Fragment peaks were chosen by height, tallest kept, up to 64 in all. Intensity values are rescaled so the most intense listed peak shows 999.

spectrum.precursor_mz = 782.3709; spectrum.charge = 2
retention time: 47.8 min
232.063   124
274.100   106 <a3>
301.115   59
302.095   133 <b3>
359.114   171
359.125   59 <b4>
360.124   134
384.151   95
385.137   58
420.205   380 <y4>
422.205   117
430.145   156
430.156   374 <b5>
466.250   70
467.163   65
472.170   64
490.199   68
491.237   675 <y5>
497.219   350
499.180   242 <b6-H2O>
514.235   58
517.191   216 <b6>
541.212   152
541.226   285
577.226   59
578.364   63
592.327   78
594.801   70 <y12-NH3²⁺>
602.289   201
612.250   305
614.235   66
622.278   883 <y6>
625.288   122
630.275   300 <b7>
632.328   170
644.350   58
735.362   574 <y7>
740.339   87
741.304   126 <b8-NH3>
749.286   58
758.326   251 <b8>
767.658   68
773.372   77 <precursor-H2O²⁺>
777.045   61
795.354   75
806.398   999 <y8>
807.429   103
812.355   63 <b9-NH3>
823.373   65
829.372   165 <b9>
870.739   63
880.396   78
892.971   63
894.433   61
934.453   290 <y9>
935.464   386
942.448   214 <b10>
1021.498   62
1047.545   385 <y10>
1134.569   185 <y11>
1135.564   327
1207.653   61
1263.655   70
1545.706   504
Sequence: DDAGASLQAIMAGMGR
Certainty: high, 90%
Calculated mass: 1562.7181 Da
Intensity explained: 56%
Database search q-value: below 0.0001
Protein match: Gamma-glutamyl phosphate reductase (proA, A0A0H3CF85)
Species: Caulobacter vibrioides
Residues the ladder does not order: D1-A3, G13-R16

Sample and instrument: Species sampled: Caulobacter vibrioides NA1000. Experimental condition: strain: NA1000; medium: PYE. Proteins were cut into peptides with trypsin. MS instrument: timsTOF Pro.